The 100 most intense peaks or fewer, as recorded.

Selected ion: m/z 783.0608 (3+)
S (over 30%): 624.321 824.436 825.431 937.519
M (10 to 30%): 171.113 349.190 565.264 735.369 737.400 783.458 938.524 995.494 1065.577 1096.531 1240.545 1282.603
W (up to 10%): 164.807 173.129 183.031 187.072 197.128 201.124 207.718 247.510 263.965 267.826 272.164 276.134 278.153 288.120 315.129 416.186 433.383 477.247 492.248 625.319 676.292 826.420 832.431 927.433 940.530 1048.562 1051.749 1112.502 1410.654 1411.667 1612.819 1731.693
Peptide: AVTGYKDPYTGEQISLFQAMK
Estimated probability: 0.99
Mods: none
Formula: C106H163N25O33S
Precursor mass error: +1.7 ppm
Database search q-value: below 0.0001
Protein: Plectin (Plec, Q9QXS1)
Residues: 2917-2937
Organism: Mus musculus
Annotated peaks:
b2: 171.11
int VT-CO: 173.13
int GE: 187.07
int VT: 201.12
b3: 272.16
int FQ: 276.13
y2: 278.15
int TGE: 288.12
int GEQ: 315.13
y3: 349.19
y4: 477.25
b5: 492.25
y5: 624.32
y5+i: 625.32
int PYTGEQ: 676.29
b7: 735.37
y6: 737.40
y7: 824.44
b8: 832.43
y8: 937.52
y8+i: 938.52
b9: 995.49
y9-NH3: 1048.56
y9: 1065.58
b10: 1096.53
b12: 1282.60
b13: 1410.65
b13+i: 1411.67
y14: 1612.82

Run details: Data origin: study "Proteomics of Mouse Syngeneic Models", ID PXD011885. This sample is of Mus musculus origin. Ten commonly used mouse syngeneic tumor models were characterised by proteomics, alongside genomics and transcriptomics, to compare them with human tumors for immuno-oncology model selection. Cells grown in vitro and tumors grown in immunocompetent strain-matched mice were split into membrane-enriched and soluble fractions. These runs are membrane fractions, one per model. Lysis in 100 mM sodium carbonate; 20,000 g pellet as membrane fraction solubilised in RIPA; FASP digestion with trypsin/LysC; nano-LC C18 EASY-Spray column on Q Exactive, label-free (LFQ). Experimental condition: strain: LLCsr; tumor type: lung cancer; extract: membrane-enriched fraction. Enzyme: trypsin. Note that the data were acquired on Q Exactive with HCD fragmentation.